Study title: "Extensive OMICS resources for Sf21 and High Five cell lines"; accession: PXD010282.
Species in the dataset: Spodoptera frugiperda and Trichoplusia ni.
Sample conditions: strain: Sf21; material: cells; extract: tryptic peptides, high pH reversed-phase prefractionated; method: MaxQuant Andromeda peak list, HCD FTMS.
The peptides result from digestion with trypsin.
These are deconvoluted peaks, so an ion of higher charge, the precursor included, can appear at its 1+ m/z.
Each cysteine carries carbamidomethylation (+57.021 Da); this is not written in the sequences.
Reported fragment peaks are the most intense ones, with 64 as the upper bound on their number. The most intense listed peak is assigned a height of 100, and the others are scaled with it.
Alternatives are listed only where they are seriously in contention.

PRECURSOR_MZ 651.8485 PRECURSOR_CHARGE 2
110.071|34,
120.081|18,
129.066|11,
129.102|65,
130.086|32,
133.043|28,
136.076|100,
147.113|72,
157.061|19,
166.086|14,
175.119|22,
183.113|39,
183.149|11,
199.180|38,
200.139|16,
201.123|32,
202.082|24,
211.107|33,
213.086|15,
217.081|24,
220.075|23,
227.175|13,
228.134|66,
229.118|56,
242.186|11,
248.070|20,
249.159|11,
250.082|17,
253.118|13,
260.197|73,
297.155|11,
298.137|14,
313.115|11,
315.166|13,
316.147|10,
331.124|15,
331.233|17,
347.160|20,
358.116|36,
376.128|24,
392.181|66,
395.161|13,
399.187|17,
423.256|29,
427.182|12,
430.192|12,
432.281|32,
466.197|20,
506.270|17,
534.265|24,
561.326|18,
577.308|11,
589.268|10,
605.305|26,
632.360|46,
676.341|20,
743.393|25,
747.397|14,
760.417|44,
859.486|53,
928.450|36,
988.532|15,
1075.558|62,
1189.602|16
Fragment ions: 147.113: y1, 260.197: y2, 331.233: y3, 432.281: y4, 561.326: y5, 632.360: y6, 760.417: y7, 859.486: y8, 988.532: y9, 1075.558: y10, 1189.602: y11, 228.134: b2, 315.166: b3, 129.102: y1-H2O, 130.086: y1-NH3, 242.186: y2-H2O, 743.393: y7-NH3, 211.107: b2-NH3, 297.155: b3-H2O, 298.137: b3-NH3, 427.182: b4-NH3, 200.139: a2, 313.115: int(NSE-H2O), 316.147: int(SEV), 331.124: int(NSE), 430.192: int(NSEV)
Likeliest peptide: INSEVQAETALK
Estimated confidence: 99%
Formula: C55H95N15O21
Theoretical neutral mass: 1301.6827 Da
Error: -0.2 ppm
Backbone bonds with an ion: 11 of 11
Neutral mass: 1301.682 Da
Stretches of unproven order: none